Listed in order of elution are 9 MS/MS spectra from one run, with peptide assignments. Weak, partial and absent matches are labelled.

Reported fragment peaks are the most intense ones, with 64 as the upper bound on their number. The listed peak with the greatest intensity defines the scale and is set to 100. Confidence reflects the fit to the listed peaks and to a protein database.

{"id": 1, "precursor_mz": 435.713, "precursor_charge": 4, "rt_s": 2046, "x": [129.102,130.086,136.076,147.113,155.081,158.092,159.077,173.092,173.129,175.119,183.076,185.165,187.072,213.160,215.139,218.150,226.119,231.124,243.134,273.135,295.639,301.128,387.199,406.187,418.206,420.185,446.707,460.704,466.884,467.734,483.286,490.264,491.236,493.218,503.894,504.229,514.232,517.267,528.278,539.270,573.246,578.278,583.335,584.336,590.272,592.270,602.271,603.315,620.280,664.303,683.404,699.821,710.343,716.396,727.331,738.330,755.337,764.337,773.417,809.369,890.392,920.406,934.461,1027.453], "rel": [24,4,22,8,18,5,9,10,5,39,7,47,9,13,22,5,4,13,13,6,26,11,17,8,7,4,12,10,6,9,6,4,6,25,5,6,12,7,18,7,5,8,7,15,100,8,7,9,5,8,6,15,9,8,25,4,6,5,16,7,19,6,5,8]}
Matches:
1. VLEAGDKHYHPSC(cam)AR | near certain, 99%
Monoisotopic mass: 1738.8209 Da | Bonds covered: 11 of 14 | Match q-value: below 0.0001
Assignments:
* 175.119 = y1
* 406.187 = y3
* 493.218 = y4
* 590.272 = y5
* 295.639 = y5²⁺
* 727.331 = y6
* 890.392 = y7
* 1027.453 = y8
* 514.232 = y8²⁺
* 578.278 = y9²⁺
* 664.303 = y11²⁺
* 699.821 = y12²⁺
* 466.884 = y12³⁺
* 764.337 = y13²⁺
* 213.160 = b2
* 158.092 = y1-NH3
* 573.246 = y5-NH3
* 755.337 = y13-H2O²⁺
* 185.165 = a2
* 215.139 = int(LE-CO)
* 243.134 = int(LE)
* 273.135 = int(HY-CO)
* 301.128 = int(HY)
* 136.076 = imm. Y

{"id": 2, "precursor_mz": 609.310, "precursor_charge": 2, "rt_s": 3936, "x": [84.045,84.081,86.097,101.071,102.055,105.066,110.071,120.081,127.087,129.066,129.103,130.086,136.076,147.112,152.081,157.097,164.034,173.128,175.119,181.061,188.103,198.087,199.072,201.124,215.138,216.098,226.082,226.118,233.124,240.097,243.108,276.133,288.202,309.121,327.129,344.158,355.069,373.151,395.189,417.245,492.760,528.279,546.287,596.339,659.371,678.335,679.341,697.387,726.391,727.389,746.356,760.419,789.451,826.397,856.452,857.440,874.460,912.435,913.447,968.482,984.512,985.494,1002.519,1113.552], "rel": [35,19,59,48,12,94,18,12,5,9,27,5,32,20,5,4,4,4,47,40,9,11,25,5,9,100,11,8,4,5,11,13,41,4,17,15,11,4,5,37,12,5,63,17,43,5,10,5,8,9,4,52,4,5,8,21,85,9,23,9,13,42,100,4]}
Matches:
1. SQQNTLEELR | near certain, 99%
Monoisotopic mass: 1216.6048 Da | Bonds covered: 8 of 9 | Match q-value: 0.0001 | Taxon: Mus musculus
Assignments:
* 175.119 = y1
* 288.202 = y2
* 417.245 = y3
* 546.287 = y4
* 659.371 = y5
* 760.419 = y6
* 874.460 = y7
* 1002.519 = y8
* 216.098 = b2
* 344.158 = b3
* 528.279 = y4-H2O
* 856.452 = y7-H2O
* 857.440 = y7-NH3
* 984.512 = y8-H2O
* 985.494 = y8-NH3
* 492.760 = y8-H2O²⁺
* 1113.552 = y9-NH3
* 198.087 = b2-H2O
* 199.072 = b2-NH3
* 327.129 = b3-NH3
* 188.103 = a2
* 215.138 = int(TL)
* 243.108 = int(QN)
* 84.045 = imm. E-H2O
* 86.097 = imm. L/I
* 101.071 = imm. Q
* 102.055 = imm. E

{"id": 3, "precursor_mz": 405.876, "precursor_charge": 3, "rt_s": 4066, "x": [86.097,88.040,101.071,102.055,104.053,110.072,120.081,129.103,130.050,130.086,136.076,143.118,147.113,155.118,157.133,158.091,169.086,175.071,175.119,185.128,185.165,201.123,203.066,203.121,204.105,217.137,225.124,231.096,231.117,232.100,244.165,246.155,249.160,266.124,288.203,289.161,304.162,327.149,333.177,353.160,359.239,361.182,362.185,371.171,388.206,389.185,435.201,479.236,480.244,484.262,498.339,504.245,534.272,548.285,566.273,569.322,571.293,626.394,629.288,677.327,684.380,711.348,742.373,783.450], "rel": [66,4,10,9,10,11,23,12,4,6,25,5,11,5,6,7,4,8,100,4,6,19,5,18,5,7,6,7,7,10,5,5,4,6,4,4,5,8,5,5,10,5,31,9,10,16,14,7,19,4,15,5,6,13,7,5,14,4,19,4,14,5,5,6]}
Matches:
1. DSVMVLSATHR | near certain, 99%
Monoisotopic mass: 1214.6078 Da | Bonds covered: 6 of 10 | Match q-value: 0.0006 | Taxon: Mus musculus
Assignments:
* 175.119 = y1
* 484.262 = y4
* 571.293 = y5
* 684.380 = y6
* 783.450 = y7
* 203.066 = b2
* 158.091 = y1-NH3
* 88.040 = a1
* 175.071 = a2
* 86.097 = imm. L/I
* 104.053 = imm. M
* 110.072 = imm. H

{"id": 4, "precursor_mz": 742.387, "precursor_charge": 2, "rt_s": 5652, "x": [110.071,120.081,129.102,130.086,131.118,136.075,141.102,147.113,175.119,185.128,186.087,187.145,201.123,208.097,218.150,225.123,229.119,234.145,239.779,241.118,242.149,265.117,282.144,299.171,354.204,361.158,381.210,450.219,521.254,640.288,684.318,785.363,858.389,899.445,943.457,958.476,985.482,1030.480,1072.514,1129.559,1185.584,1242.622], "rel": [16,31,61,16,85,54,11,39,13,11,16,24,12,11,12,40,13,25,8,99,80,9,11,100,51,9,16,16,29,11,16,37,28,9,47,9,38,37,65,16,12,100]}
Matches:
1. LQGLSSLTYASESK | near certain, 99%
Monoisotopic mass: 1482.7566 Da | Bonds covered: 10 of 13 | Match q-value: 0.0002 | Taxon: Mus musculus
Assignments:
* 147.113 = y1
* 234.145 = y2
* 450.219 = y4
* 521.254 = y5
* 684.318 = y6
* 785.363 = y7
* 985.482 = y9
* 1072.514 = y10
* 1185.584 = y11
* 1242.622 = y12
* 242.149 = b2
* 299.171 = b3
* 129.102 = y1-H2O
* 130.086 = y1-NH3
* 225.123 = b2-NH3
* 282.144 = b3-NH3
* 186.087 = int(QG)
* 201.123 = int(LS)
* 265.117 = int(TY)
* 136.075 = imm. Y

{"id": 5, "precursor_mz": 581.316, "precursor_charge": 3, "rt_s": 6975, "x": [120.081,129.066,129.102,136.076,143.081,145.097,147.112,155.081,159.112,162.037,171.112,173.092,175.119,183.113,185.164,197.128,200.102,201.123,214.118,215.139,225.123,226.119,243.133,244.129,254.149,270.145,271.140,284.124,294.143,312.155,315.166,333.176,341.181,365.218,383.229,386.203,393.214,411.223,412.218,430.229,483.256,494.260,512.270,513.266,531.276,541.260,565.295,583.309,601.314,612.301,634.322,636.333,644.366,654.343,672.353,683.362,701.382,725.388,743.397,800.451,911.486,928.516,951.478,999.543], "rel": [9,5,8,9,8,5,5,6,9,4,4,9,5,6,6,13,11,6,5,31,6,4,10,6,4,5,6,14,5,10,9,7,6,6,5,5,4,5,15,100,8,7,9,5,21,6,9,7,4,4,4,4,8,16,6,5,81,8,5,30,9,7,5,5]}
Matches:
1. ELSVTAAAAQVGLTPGEK | near certain, 99%
Monoisotopic mass: 1740.9258 Da | Bonds covered: 12 of 17 | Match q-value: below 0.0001 | Taxon: Mus musculus
Assignments:
* 147.112 = y1
* 333.176 = y3
* 430.229 = y4
* 531.276 = y5
* 644.366 = y6
* 701.382 = y7
* 800.451 = y8
* 928.516 = y9
* 999.543 = y10
* 243.133 = b2
* 601.314 = b6
* 672.353 = b7
* 743.397 = b8
* 129.102 = y1-H2O
* 315.166 = y3-H2O
* 412.218 = y4-H2O
* 513.266 = y5-H2O
* 911.486 = y9-NH3
* 225.123 = b2-H2O
* 312.155 = b3-H2O
* 411.223 = b4-H2O
* 512.270 = b5-H2O
* 583.309 = b6-H2O
* 654.343 = b7-H2O
* 725.388 = b8-H2O
* 215.139 = a2
* 143.081 = int(AA)
* 145.097 = int(TA-CO)
* 155.081 = int(PG)
* 171.112 = int(GL)
* 173.092 = int(TA)
* 183.113 = int(LS-H2O)
* 200.102 = int(AQ)
* 201.123 = int(LS)
* 214.118 = int(AAA)
* 226.119 = int(TAA-H2O)
* 244.129 = int(TAA)
* 271.140 = int(AAQ)
* 284.124 = int(PGE)

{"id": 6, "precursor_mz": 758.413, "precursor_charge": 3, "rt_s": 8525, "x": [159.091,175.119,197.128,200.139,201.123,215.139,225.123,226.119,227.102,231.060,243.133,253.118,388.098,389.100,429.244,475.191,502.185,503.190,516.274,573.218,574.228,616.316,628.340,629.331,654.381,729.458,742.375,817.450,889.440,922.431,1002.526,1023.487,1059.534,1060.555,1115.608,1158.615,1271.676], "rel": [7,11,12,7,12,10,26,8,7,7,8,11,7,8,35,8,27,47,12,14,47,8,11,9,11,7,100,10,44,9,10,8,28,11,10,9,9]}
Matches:
1. KSLDPLYNQVLLFPESPQGK | very likely, 90%
Monoisotopic mass: 2272.2103 Da | Bonds covered: 9 of 19 | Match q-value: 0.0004 | Taxon: Mus musculus
Assignments:
* 429.244 = y4
* 516.274 = y5
* 742.375 = y7
* 889.440 = y8
* 1002.526 = y9
* 1115.608 = y10
* 654.381 = b6
* 817.450 = b7
* 1059.534 = b9
* 1158.615 = b10
* 1271.676 = b11
* 201.123 = int(SL)
* 226.119 = int(PQ)
* 227.102 = int(PE)

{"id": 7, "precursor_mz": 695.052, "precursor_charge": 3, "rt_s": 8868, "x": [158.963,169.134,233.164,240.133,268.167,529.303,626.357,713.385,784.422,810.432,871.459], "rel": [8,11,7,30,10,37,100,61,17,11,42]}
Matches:
1. GSIPTSLTALSLASASPPLSGR | toss-up, 60%
Assignments:
* 529.303 = y5
* 626.357 = y6
* 713.385 = y7
* 784.422 = y8
* 871.459 = y9
* 240.133 = b3-H2O
* 810.432 = b9-H2O

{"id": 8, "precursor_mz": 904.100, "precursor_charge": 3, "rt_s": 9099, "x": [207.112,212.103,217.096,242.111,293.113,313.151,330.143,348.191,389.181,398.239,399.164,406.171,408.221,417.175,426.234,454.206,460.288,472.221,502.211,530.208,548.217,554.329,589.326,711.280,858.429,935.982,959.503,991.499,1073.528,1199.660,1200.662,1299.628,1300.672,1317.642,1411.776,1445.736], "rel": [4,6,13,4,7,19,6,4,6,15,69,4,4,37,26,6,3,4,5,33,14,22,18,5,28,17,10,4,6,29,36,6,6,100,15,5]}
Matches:
1. (pyro)-QAFSMYEPGSALKPFGGTPGDELATR | very likely, 90%
Monoisotopic mass: 2709.2745 Da | Bonds covered: 11 of 25 | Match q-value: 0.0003 | Taxon: Mus musculus
Assignments:
* 460.288 = y4
* 589.326 = y5
* 858.429 = y8
* 1073.528 = y11
* 1317.642 = y13
* 1445.736 = y14
* 935.982 = y19²⁺
* 330.143 = b3
* 417.175 = b4
* 548.217 = b5
* 711.280 = b6
* 1299.628 = y13-H2O
* 991.499 = y20-H2O²⁺
* 399.164 = b4-H2O
* 530.208 = b5-H2O
* 389.181 = a4
* 242.111 = int(PGS)
* 293.113 = int(YE)
* 313.151 = int(PGSA)
* 426.234 = int(PGSAL)
* 554.329 = int(PGSALK)

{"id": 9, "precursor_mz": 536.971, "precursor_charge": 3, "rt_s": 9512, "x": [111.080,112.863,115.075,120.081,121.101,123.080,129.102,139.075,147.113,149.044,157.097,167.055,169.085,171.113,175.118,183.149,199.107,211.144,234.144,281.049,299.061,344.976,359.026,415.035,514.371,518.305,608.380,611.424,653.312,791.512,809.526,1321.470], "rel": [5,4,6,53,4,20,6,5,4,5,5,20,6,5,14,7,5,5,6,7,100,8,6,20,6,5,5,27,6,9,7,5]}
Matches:
1. SPEEPLFPTPLLLR | very likely, 90%
Monoisotopic mass: 1607.8923 Da | Bonds covered: 5 of 13 | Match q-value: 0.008 | Taxon: Mus musculus
Assignments:
* 175.118 = y1
* 514.371 = y4
* 611.424 = y5
* 809.526 = y7
* 653.312 = b6
* 791.512 = y7-H2O
* 157.097 = a2
* 120.081 = imm. F

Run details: organism=Mus musculus. Recorded for this sample: material: whole brain lysate immunoprecipitate; treatment: anti-Gαo IP, GTPγS; dose: 100 µM nucleotide; extract: gel plug in-gel tryptic digest. Proteolysis: trypsin. The mass spectrometer was Q Exactive Plus.